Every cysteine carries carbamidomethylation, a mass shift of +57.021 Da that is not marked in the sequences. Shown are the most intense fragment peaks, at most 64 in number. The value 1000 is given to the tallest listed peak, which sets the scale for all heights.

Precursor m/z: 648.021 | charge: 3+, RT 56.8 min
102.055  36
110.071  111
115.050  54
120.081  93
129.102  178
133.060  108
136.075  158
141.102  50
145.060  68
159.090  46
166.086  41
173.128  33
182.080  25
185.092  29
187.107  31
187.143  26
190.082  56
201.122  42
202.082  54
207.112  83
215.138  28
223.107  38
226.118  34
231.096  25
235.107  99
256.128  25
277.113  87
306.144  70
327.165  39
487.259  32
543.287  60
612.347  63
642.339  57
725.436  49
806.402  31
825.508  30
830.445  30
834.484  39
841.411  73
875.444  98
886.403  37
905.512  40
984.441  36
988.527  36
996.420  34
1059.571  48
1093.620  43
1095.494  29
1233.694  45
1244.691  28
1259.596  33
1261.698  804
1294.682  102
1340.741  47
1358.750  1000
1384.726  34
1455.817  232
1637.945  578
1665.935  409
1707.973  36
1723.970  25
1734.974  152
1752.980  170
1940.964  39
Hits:
1. RKEEPPSLRPAPPPISGGG - 0.90
Modified residues: none; Calculated monoisotopic mass: 1941.0432 Da; Explained intensity: 66%; Bonds covered: 8 of 18; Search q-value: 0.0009; Precursor neutral mass: 1941.041 Da
Ion assignments:
102.055  36 Imm-E
110.071  111 n/a
115.050  54 y2-H2O
120.081  93 n/a
129.102  178 n/a
133.060  108 y2
136.075  158 n/a
141.102  50 n/a
145.060  68 int(SG)
159.090  46 n/a
166.086  41 n/a
173.128  33 int(SL-CO)
182.080  25 n/a
185.092  29 int(PS)
187.107  31 n/a
187.143  26 n/a
190.082  56 y3
201.122  42 int(SL)
202.082  54 int(SGG)
207.112  83 n/a
215.138  28 n/a
223.107  38 n/a
226.118  34 n/a
231.096  25 n/a
235.107  99 n/a
256.128  25 n/a
277.113  87 y4
306.144  70 n/a
327.165  39 n/a
487.259  32 n/a
543.287  60 b4
612.347  63 n/a
642.339  57 precursor-NH3³⁺
725.436  49 n/a
806.402  31 b7-H2O
825.508  30 n/a
830.445  30 n/a
834.484  39 n/a
841.411  73 n/a
875.444  98 n/a
886.403  37 n/a
905.512  40 b17²⁺
984.441  36 n/a
988.527  36 y11-NH3
996.420  34 n/a
1059.571  48 n/a
1093.620  43 b9
1095.494  29 n/a
1233.694  45 n/a
1244.691  28 n/a
1259.596  33 n/a
1261.698  804 b11
1294.682  102 n/a
1340.741  47 b12-H2O
1358.750  1000 b12
1384.726  34 n/a
1455.817  232 b13
1637.945  578 a15
1665.935  409 b15
1707.973  36 n/a
1723.970  25 n/a
1734.974  152 b16-H2O
1752.980  170 b16
1940.964  39 n/a

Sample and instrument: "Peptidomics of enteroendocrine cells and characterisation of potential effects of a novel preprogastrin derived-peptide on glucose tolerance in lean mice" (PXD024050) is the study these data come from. The sample was sourced from Mus musculus. There was no protease digestion in this experiment. The measurements were made on Q Exactive.